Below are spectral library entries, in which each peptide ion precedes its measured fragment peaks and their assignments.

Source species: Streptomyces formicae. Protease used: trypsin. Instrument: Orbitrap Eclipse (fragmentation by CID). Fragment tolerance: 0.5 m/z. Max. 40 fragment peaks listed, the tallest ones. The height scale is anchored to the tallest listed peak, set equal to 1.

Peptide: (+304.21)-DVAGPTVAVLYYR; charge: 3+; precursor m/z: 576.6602
```text
338.2 [0.212] "y2"
414.2 [0.076] "b6-H2O^2"
449.7 [0.111]
451.3 [0.084]
463.7 [0.821] "b7-H2O^2"
464.3 [0.180]
472.8 [0.254] "b7^2"
475.3 [0.315]
498.7 [0.085]
499.3 [0.151] "b8-H2O^2"
501.3 [0.667] "y3"
502.2 [0.177] "y3 isotope"
508.3 [0.776] "b8^2"
508.8 [0.242]
532.3 [0.156]
536.3 [0.095]
539.0 [0.163]
541.3 [0.118] "y9^2"
541.8 [0.121]
548.5 [0.185]
557.8 [0.863] "b9^2"
558.3 [0.382]
560.5 [0.115]
564.7 [0.084]
567.8 [0.188]
590.3 [0.136] "b3"
614.3 [1.000] "y4"
614.8 [0.342] "b10^2"
615.4 [0.118]
647.3 [0.152] "b4"
654.3 [0.302]
654.8 [0.149] "y12^2"
695.9 [0.260] "b11^2"
696.4 [0.153]
713.4 [0.431] "y5"
714.4 [0.079] "y5 isotope"
784.4 [0.420] "y6"
785.3 [0.126] "y6 isotope"
808.0 [0.094]
808.4 [0.096]
```
Match probability: 99%

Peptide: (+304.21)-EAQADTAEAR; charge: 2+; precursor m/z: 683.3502
```text
246.2 [0.223] "y2"
406.2 [0.039] "a1"
434.3 [0.181] "b1"
451.7 [0.052]
460.7 [0.060]
487.2 [0.060] "b2-H2O"
505.3 [0.071] "b2"
547.3 [0.852] "y5"
548.2 [0.080] "y5 isotope"
633.4 [0.116] "b3"
661.4 [0.074]
662.3 [0.086] "y6"
665.4 [0.153]
674.3 [0.156] "p-H2O^2"
674.9 [0.082]
704.3 [0.069] "b4"
733.4 [0.059] "y7"
819.4 [1.000] "b5"
820.4 [0.099] "b5 isotope"
861.5 [0.072] "y8"
920.5 [0.062] "b6"
932.4 [0.286] "y9"
933.4 [0.037] "y9 isotope"
991.6 [0.070] "b7"
1061.5 [0.032]
1120.6 [0.556] "b8"
1121.4 [0.044]
1136.6 [0.092]
1191.6 [0.126] "b9"
1192.6 [0.029] "b9 isotope"
1193.6 [0.034]
1204.6 [0.354]
1205.6 [0.127]
1208.6 [0.486]
1209.6 [0.147]
1210.6 [0.391]
1211.6 [0.589]
1212.6 [0.057]
1236.6 [0.029]
1239.6 [0.027]
```
Match probability: 99%

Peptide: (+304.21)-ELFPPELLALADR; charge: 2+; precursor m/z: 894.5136
```text
434.2 [0.194] "b1"
451.3 [0.132]
546.4 [0.096]
547.3 [0.273] "b2"
580.3 [0.110]
583.3 [0.081]
666.4 [0.120] "a3"
671.5 [0.104]
694.5 [0.674] "b3"
695.4 [0.101] "b3 isotope"
701.8 [0.088]
702.4 [0.122]
758.4 [0.081]
833.9 [0.123]
842.3 [0.166]
843.5 [0.094]
850.0 [0.093]
853.5 [0.086]
859.5 [0.171]
876.5 [0.182]
920.3 [0.085]
941.5 [0.088]
945.5 [0.138]
975.5 [0.083]
997.6 [0.083] "y9"
1017.5 [0.078] "b6"
1025.0 [0.082]
1051.5 [0.141]
1052.0 [0.080]
1094.7 [1.000] "y10"
1095.7 [0.156] "y10 isotope"
1165.7 [0.203]
1166.6 [0.166]
1241.7 [0.310] "y11"
1354.8 [0.240] "y12"
1613.9 [0.195] "b12"
1630.8 [0.095]
1631.9 [0.181]
1632.9 [0.372]
1633.9 [0.191]
```
Match probability: 99%

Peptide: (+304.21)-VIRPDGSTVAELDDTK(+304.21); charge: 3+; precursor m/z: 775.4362
```text
443.3 [0.766] "b5^2"
443.8 [0.342]
451.3 [0.239] "y1"
552.4 [0.699] "y2"
553.4 [0.233] "y2 isotope"
615.3 [0.146] "b9^2"
651.0 [0.208] "b10^2"
651.5 [0.217]
667.4 [0.615] "y3"
668.4 [0.199] "y3 isotope"
692.4 [0.230]
715.4 [0.664] "b11^2"
716.0 [0.995]
760.9 [0.138]
763.8 [0.164]
782.4 [0.225] "y4"
829.4 [0.446] "b13^2"
830.1 [0.975]
885.6 [0.133] "b5"
886.9 [0.444]
887.4 [0.689] "b14^2"
888.0 [0.378]
895.5 [0.277] "y5"
896.6 [0.154] "y5 isotope"
938.0 [0.168]
1048.6 [0.148]
1076.0 [0.146]
1082.6 [0.375]
1083.0 [0.767]
1083.5 [0.519]
1084.1 [0.500]
1084.5 [0.957]
1085.0 [0.909]
1085.5 [1.000]
1086.0 [0.706]
1086.6 [0.203]
1095.6 [0.136] "y7"
1096.7 [0.156]
1439.7 [0.291] "y11"
1440.7 [0.326] "y11 isotope"
```
Match probability: 99%